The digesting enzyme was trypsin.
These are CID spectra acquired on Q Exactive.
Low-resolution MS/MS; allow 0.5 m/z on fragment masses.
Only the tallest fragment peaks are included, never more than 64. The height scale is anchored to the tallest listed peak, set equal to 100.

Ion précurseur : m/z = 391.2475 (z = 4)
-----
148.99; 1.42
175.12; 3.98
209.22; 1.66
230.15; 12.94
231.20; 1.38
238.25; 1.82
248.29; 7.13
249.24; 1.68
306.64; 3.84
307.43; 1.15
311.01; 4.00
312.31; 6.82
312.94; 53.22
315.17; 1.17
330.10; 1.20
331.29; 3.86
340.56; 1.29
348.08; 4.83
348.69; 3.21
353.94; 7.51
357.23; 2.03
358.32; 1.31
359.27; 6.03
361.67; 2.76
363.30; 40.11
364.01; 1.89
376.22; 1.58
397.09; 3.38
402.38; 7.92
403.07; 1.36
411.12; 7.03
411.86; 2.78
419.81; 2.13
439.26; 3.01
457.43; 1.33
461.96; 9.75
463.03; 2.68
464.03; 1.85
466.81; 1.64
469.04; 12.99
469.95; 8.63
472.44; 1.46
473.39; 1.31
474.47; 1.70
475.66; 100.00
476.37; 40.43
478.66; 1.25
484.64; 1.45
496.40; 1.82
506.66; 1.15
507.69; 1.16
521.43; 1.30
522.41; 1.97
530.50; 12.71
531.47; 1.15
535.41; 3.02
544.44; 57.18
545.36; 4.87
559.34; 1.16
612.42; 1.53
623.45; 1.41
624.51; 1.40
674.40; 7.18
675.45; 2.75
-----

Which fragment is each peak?
b4^2 475.66, b5^2 +H 544.44, b5^3 363.30, y1-17 359.27

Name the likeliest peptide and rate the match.
[TMT6plex]-YK[TMT6plex]AEHVK[TMT6plex] - very likely

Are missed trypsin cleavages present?
The chain stayed uncut after K2, which makes 1.